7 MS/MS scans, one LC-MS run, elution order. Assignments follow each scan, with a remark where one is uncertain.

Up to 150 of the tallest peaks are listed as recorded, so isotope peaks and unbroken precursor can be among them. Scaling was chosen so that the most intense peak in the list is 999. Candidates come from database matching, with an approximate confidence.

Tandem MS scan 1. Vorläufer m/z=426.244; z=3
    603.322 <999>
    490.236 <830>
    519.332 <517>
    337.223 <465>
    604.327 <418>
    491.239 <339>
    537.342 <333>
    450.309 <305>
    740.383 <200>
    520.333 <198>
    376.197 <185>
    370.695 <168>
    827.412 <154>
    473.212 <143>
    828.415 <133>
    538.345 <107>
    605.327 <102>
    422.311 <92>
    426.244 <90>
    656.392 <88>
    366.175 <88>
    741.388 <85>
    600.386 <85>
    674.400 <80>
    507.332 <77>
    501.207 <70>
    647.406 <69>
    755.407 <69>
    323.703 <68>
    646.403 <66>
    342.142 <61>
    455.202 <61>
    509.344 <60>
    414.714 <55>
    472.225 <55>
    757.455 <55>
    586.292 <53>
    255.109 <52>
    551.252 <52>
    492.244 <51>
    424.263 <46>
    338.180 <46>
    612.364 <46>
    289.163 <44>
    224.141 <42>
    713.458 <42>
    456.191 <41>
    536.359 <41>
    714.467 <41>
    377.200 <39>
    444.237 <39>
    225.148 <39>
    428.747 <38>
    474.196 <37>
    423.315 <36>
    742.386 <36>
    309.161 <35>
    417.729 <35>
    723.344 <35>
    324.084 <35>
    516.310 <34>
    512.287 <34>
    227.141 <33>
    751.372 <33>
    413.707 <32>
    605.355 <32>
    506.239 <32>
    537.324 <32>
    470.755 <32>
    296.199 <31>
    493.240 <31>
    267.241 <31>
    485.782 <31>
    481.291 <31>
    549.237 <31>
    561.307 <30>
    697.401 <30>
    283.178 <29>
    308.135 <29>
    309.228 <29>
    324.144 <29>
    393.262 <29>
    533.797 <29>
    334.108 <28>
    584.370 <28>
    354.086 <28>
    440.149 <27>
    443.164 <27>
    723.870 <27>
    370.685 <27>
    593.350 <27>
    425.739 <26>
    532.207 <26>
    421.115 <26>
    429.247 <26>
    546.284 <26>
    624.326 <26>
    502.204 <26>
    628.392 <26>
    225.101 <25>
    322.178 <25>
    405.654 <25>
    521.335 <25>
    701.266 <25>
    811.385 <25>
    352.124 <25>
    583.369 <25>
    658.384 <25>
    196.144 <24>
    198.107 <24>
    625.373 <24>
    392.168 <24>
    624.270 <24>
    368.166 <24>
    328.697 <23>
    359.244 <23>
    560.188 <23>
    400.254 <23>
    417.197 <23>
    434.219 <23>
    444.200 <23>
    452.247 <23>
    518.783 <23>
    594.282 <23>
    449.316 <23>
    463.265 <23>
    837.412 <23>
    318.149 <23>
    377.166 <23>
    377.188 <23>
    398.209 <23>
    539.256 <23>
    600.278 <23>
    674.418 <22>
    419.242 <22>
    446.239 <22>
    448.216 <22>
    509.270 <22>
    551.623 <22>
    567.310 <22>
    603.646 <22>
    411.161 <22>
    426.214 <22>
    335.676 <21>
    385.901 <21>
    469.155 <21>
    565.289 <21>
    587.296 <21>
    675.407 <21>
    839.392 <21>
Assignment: no peptide assigned

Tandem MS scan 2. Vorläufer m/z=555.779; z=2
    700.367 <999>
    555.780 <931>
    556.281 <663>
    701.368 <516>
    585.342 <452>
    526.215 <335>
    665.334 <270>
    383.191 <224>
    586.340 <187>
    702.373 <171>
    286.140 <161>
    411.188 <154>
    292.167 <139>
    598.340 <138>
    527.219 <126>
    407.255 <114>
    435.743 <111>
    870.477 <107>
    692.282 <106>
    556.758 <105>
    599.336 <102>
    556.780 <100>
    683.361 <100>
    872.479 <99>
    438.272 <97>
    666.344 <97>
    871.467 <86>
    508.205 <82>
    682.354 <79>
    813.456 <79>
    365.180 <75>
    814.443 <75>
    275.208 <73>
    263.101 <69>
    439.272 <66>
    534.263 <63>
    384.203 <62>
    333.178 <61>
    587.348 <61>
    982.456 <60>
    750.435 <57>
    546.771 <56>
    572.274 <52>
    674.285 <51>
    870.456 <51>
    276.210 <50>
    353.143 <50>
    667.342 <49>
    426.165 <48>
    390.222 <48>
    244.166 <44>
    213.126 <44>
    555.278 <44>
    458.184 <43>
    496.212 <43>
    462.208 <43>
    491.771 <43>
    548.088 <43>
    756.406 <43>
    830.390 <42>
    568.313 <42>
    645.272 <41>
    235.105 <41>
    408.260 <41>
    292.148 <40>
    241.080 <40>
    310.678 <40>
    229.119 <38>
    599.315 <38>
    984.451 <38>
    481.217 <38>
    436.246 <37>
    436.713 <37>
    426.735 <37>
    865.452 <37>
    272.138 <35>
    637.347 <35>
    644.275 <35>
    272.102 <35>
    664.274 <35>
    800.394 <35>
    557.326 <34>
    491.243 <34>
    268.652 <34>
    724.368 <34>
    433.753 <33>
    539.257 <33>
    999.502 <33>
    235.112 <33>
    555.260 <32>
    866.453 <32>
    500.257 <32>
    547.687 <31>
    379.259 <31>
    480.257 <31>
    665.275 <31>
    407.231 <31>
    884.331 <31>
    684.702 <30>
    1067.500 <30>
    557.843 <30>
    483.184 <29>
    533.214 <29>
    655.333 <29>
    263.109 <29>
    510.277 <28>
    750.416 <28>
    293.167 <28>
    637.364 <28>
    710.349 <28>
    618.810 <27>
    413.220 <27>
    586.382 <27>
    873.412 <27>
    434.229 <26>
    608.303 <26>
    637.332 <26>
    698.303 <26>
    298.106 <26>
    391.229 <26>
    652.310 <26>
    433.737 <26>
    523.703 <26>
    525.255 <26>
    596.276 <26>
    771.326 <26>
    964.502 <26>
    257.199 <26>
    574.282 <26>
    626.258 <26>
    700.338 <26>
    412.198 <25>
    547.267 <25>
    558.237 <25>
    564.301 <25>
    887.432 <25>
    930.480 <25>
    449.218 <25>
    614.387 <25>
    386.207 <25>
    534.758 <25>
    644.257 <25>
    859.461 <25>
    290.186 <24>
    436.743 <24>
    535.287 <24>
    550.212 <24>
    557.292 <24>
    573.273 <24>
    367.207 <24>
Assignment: [Glu->pyro-Glu]-EEGLDFYKK - 90%
Formula: C52H75N11O16; Bond coverage: 7 of 8; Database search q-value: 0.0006
Ions assigned: 229.119 = int. LD, 241.080 = b2, 257.199 = y2-H2O, 263.101 = int. DF, 275.208 = y2, 286.140 = int. GLD, 292.167 = int. YK, 298.106 = b3, 383.191 = a4, 407.231 = y6++, 411.188 = b4, 426.165 = int. DFY, 426.735 = y7-H2O++, 435.743 = y7++, 436.246 = y7++ isotope, 438.272 = y3, 500.257 = y8++, 508.205 = b5-H2O, 526.215 = b5, 527.219 = b5 isotope, 546.771 = precursor-H2O++, 555.780 = precursor++, 556.281 = precursor++ isotope, 556.780 = precursor++ 2nd isotope, 568.313 = y4-NH3, 585.342 = y4, 586.340 = y4 isotope, 587.348 = y4 2nd isotope, 682.354 = y5-H2O, 700.367 = y5, 701.368 = y5 isotope, 702.373 = y5 2nd isotope, 813.456 = y6, 870.477 = y7, 999.502 = y8

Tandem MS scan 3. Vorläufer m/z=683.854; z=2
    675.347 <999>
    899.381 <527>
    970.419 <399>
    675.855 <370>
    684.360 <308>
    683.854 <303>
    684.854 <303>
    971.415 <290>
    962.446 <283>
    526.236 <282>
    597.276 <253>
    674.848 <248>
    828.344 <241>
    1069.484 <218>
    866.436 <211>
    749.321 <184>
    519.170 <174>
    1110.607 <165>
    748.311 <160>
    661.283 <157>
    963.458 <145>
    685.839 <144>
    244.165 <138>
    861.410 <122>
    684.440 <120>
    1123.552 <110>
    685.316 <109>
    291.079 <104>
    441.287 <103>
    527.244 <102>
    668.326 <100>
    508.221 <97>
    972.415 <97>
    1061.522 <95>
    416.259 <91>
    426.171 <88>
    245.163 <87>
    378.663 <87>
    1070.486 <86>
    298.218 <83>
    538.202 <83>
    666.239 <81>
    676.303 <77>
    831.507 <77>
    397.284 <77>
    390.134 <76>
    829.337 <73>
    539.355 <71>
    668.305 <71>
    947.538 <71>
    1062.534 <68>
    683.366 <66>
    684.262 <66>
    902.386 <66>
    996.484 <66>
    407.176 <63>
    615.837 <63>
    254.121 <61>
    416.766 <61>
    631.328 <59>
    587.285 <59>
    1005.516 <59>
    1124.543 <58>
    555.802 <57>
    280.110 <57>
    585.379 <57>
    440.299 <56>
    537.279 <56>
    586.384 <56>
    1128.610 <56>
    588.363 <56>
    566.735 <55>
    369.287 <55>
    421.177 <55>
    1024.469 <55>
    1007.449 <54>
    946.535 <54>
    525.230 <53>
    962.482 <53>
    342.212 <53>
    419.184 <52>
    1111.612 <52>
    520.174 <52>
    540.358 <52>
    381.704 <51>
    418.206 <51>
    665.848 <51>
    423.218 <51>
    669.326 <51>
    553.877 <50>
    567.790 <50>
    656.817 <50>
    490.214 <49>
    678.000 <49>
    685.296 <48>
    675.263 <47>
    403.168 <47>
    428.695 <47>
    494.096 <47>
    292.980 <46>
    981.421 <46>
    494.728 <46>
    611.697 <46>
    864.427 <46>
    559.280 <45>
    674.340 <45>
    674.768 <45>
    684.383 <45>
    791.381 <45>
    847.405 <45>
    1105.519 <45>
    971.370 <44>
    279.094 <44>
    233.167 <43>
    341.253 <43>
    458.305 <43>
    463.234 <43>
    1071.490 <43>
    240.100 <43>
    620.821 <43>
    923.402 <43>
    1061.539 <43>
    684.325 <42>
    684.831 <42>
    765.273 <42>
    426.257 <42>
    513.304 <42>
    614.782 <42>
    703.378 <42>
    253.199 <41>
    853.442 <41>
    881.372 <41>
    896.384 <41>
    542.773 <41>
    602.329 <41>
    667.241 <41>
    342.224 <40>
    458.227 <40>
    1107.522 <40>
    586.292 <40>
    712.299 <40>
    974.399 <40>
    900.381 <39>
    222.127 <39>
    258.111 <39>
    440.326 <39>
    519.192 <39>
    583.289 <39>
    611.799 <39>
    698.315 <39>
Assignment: QQ[Deamidated]YDFVNKVPK - 30% or another sequence or form - 70%
Ions assigned: 240.100 = b2-H2O, 244.165 = y2, 258.111 = b2, 342.212 = int. VNK, 403.168 = b3-H2O, 416.259 = y7++, 421.177 = b3, 519.170 = b4-NH3, 520.174 = b4-NH3 isotope, 585.379 = y5, 666.239 = b5-NH3, 667.241 = b5-NH3 isotope, 674.848 = precursor-H2O++, 675.347 = precursor-NH3++, 683.854 = precursor++, 684.360 = precursor++ isotope, 831.507 = y7, 896.384 = b7, 946.535 = y8, 996.484 = a8, 1007.449 = b8-NH3, 1024.469 = b8, 1105.519 = b9-H2O, 1123.552 = b9

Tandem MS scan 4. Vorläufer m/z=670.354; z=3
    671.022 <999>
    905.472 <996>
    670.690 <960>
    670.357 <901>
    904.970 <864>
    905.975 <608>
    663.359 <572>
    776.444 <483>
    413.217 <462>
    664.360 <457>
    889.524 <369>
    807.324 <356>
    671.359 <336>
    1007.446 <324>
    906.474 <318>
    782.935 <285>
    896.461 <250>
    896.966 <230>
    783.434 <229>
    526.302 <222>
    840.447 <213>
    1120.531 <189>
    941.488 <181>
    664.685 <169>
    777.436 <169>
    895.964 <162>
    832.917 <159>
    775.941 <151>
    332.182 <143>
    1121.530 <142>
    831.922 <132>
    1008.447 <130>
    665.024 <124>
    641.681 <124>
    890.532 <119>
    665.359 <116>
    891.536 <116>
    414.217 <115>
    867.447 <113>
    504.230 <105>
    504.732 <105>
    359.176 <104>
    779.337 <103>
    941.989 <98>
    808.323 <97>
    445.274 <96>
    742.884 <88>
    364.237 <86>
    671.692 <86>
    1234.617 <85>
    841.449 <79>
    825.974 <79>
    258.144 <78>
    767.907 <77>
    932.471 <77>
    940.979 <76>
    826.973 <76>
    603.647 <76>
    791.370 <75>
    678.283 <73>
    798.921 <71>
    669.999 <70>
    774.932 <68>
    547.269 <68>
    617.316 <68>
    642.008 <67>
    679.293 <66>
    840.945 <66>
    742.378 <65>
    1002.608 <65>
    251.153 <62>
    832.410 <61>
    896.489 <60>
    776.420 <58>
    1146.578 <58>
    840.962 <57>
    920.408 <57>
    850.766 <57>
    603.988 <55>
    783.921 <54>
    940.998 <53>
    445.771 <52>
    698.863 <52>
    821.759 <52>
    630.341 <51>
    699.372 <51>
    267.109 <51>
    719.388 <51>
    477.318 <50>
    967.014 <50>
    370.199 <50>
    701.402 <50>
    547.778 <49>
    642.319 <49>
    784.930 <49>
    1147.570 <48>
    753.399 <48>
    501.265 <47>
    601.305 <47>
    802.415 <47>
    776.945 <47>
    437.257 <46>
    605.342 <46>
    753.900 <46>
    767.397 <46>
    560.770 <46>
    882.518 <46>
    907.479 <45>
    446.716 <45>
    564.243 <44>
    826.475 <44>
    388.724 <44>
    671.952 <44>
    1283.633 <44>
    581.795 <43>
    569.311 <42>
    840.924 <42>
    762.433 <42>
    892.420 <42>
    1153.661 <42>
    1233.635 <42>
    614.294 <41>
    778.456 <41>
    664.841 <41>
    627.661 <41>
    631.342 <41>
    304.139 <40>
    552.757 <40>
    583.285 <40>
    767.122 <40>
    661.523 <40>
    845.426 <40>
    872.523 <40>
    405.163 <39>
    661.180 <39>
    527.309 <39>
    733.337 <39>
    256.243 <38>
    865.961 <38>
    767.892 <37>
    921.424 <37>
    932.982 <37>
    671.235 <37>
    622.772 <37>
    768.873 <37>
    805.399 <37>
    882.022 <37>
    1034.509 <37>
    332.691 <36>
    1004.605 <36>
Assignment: not identified

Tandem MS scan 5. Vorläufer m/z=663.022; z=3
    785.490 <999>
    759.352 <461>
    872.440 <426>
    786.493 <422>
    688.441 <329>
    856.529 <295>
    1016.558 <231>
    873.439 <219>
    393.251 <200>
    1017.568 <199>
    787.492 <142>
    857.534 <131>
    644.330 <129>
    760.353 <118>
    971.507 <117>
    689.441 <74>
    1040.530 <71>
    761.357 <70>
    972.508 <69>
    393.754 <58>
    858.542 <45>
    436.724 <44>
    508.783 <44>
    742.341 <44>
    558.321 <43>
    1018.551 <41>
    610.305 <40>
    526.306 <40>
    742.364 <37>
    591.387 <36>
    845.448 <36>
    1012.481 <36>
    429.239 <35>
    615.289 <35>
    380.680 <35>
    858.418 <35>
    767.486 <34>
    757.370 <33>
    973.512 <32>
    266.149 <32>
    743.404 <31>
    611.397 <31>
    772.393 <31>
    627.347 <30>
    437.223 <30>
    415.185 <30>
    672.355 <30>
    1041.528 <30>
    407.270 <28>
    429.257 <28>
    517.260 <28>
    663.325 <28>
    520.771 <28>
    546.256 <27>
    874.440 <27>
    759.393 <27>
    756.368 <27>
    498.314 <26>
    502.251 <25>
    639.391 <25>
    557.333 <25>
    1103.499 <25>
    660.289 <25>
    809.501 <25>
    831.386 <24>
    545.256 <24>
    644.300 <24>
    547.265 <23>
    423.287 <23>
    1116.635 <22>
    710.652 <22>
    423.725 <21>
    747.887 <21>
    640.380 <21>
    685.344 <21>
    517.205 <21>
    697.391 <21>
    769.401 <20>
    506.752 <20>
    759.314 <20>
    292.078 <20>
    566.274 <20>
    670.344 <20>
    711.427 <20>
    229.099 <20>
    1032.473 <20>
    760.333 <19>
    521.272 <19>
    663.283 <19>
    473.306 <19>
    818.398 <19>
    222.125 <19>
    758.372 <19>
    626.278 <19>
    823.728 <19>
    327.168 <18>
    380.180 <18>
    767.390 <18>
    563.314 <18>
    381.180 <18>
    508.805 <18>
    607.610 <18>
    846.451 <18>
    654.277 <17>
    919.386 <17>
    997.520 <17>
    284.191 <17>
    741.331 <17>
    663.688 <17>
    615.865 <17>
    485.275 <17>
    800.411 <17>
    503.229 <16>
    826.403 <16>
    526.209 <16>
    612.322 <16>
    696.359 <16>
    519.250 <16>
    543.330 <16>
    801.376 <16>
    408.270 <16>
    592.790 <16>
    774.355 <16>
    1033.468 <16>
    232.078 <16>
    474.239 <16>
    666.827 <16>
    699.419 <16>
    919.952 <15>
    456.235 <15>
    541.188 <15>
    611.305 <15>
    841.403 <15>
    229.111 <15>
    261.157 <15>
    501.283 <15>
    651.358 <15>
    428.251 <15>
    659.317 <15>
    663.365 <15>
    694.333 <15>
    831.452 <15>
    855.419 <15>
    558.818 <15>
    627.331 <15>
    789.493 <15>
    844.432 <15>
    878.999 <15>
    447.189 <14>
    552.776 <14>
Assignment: TKDAD[Methyl]VDIVC[Carbamidomethyl]APPALFIK - 65% or TKD[Methyl]ADVDIVC[Carbamidomethyl]APPALFIK - 15% or another sequence or form - 20%
Ions assigned, taking the likeliest candidate: 266.149 = int. APP, 327.168 = b3-H2O, 380.180 = b7++, 393.251 = y7++, 393.754 = y7++ isotope, 407.270 = y3, 408.270 = y3 isotope, 415.185 = int. DAD[Methyl]V, 436.724 = b8++, 437.223 = b8++ isotope, 508.783 = y9++, 517.260 = a5, 526.306 = int. PPALF, 545.256 = b5, 558.321 = y10++, 558.818 = y10++ isotope, 566.274 = b10++, 591.387 = y5, 592.790 = b11-H2O++, 639.391 = int. PPALFI, 644.330 = b6, 688.441 = y6, 689.441 = y6 isotope, 741.331 = b7-H2O, 742.341 = b7-NH3, 759.352 = b7, 760.353 = b7 isotope, 761.357 = b7 2nd isotope, 785.490 = y7, 786.493 = y7 isotope, 787.492 = y7 2nd isotope, 855.419 = b8-NH3, 856.529 = y8, 857.534 = y8 isotope, 858.542 = y8 2nd isotope, 872.440 = b8, 873.439 = b8 isotope, 874.440 = b8 2nd isotope, 971.507 = b9, 972.508 = b9 isotope, 973.512 = b9 2nd isotope, 1016.558 = y9, 1017.568 = y9 isotope

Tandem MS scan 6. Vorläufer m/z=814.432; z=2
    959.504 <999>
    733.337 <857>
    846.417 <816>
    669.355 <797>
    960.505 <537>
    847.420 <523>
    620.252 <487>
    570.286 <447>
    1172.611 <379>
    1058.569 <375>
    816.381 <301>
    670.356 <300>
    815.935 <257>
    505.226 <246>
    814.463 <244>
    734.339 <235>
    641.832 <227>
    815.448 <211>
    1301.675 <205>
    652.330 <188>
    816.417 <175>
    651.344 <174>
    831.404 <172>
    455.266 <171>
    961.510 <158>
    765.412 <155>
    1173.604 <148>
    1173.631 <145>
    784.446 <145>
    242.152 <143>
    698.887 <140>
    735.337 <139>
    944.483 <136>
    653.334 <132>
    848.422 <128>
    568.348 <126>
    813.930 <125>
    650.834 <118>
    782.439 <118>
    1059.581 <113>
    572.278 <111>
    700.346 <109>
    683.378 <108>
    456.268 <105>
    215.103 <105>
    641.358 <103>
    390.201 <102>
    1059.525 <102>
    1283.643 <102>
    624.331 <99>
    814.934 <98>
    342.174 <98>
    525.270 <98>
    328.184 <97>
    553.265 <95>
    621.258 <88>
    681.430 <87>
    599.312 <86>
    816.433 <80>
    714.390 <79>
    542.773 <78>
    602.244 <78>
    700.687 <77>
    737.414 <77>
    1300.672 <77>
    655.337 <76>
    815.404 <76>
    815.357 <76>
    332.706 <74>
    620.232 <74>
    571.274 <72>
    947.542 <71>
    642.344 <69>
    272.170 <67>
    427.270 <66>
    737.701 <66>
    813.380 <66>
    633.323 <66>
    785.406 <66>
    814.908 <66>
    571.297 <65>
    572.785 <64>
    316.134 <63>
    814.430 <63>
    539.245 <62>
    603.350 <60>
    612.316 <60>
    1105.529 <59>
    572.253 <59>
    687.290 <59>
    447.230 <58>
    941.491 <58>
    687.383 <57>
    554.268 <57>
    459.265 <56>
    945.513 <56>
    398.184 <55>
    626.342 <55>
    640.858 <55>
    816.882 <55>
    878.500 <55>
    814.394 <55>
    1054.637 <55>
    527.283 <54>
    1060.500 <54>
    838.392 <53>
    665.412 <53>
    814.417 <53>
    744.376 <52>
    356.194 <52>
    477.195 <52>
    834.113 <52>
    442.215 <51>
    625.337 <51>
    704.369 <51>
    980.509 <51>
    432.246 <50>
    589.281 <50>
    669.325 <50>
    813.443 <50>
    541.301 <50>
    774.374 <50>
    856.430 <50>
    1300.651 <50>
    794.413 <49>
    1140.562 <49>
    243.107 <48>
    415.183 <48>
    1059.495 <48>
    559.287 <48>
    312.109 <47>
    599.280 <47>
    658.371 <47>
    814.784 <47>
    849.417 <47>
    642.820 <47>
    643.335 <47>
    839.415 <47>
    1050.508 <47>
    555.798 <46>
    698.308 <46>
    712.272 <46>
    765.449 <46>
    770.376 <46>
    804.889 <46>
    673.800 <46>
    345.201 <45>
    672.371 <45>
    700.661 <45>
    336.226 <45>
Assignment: none found

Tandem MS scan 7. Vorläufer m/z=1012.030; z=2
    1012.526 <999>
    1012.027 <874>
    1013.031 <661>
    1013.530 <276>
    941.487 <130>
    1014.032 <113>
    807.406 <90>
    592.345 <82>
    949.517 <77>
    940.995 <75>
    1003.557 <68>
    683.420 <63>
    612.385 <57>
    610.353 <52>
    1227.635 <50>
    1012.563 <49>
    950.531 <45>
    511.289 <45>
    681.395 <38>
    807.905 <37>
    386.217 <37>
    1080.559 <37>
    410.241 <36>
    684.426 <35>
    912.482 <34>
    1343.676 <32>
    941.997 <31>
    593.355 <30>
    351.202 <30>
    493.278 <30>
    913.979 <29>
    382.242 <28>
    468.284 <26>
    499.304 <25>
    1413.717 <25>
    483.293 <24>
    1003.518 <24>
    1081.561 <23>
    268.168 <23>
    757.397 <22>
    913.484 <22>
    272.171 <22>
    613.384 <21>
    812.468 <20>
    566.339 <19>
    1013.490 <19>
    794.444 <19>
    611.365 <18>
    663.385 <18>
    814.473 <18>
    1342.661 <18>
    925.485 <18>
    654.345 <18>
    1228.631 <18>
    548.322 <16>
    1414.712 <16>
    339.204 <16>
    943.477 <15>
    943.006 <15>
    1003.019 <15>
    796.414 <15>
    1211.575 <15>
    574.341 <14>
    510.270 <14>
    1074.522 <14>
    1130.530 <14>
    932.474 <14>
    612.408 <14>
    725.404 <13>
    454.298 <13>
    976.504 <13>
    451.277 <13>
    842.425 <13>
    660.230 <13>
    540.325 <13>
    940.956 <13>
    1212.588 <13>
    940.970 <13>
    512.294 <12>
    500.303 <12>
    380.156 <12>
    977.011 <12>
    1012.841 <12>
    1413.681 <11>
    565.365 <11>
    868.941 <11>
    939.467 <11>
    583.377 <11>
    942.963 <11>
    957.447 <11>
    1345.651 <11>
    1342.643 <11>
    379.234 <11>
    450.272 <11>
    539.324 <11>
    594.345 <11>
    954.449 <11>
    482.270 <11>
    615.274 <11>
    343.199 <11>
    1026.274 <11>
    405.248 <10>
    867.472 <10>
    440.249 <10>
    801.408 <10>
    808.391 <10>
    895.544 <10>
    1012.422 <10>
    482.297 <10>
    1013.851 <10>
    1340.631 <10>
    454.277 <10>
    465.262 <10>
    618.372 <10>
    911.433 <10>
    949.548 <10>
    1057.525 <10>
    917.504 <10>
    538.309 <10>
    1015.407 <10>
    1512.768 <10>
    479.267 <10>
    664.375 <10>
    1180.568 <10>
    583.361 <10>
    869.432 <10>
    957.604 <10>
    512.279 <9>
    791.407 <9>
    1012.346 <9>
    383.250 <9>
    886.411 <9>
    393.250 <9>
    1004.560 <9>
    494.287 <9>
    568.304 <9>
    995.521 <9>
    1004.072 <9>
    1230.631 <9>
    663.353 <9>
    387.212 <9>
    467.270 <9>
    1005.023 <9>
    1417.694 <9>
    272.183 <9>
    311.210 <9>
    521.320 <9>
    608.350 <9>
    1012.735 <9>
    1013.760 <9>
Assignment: none found

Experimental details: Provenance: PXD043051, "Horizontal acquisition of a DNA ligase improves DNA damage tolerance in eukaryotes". The sample was taken from Adineta vaga. Sample details: material: whole animal soluble protein extract. Enzyme used for proteolysis: trypsin. Instrument = timsTOF Pro.